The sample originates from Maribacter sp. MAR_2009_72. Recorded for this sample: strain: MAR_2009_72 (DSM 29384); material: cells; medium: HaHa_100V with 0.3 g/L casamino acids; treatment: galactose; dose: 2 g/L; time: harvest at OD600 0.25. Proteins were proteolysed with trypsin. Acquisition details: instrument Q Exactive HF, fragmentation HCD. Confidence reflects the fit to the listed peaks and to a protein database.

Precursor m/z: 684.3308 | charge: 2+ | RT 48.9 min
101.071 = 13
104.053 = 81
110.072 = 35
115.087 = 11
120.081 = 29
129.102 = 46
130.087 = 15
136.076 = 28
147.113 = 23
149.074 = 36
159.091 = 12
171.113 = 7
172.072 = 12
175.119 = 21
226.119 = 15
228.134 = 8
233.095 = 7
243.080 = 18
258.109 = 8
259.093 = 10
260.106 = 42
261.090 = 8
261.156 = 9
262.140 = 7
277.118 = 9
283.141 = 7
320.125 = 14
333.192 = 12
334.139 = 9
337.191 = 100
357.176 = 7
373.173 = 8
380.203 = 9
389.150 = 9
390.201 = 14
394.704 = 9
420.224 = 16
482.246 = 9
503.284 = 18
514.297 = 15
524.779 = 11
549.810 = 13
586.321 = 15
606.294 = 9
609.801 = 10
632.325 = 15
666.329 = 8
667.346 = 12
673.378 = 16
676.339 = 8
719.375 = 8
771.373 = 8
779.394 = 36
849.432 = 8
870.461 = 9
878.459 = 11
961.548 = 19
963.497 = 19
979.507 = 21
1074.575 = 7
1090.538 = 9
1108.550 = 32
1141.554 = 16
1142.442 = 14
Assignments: 147.113 (y1+) | 262.140 (y2+) | 390.201 (y3+) | 503.284 (y4+) | 632.325 (y5+) | 779.394 (y6+) | 878.459 (y7+) | 979.507 (y8+) | 1108.550 (y9+) | 260.106 (b2+) | 389.150 (b3+) | 129.102 (y1-H2O+) | 130.087 (y1-NH3+) | 373.173 (y3-NH3+) | 1090.538 (y9-H2O+) | 609.801 (y10-H2O++) | 243.080 (b2-NH3+) | 357.176 (internal LQD) | 101.071 (imm(Q)) | 104.053 (imm(M)) | 120.081 (imm(F))
Peptide: MQETVFELQDK - 99%
Mods: none
Error: +2.3 ppm
Matched intensity: 42%
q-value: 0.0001
Precursor neutral mass: 1366.647 Da
Residues the ladder does not order: M1-Q2